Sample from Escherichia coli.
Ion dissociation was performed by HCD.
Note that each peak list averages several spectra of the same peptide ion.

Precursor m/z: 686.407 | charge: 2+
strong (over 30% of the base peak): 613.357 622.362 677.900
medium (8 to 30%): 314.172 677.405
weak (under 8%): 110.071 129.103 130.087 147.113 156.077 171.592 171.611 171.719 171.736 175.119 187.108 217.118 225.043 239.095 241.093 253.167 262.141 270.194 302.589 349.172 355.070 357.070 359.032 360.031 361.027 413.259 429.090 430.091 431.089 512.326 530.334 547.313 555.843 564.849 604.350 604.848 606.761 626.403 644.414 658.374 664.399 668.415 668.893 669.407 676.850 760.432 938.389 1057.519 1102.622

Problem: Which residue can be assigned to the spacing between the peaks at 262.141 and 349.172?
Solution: The spacing comes out at 87.031. That corresponds to serine (S), residue mass 87.032.

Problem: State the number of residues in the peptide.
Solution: It contains 12 residues.

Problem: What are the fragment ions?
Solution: 147.11 = y1, 262.14 = y2, 349.17 = y3, 547.31 = y5, 760.43 = y7, 1102.62 = y10, 270.19 = b2, 669.41 = b6, 413.26 = b7++, 512.33 = b9++, 555.84 = b10++, 613.36 = b11++, 129.10 = y1-H2O, 130.09 = y1-NH3, 253.17 = b2-NH3, 604.35 = b11-H2O++, 604.85 = b11-NH3++, 677.41 = prec-H2O++, 677.90 = prec-NH3++, 187.11 = internal-VS

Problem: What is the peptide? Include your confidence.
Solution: IRTLQGRVVSDK
Match confidence: high
Alternatives: none

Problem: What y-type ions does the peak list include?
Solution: y1, y2, y3, y5, y7 and y10.

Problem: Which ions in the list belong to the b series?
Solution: b2, b6, b7, b9, b10 and b11.

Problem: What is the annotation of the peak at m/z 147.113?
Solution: Peak m/z 147.113 -> y1: the last residue (K), charge 1+.

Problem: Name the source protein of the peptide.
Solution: Small ribosomal subunit protein uS17 (rpsQ, P0AG63), residues 5 to 16.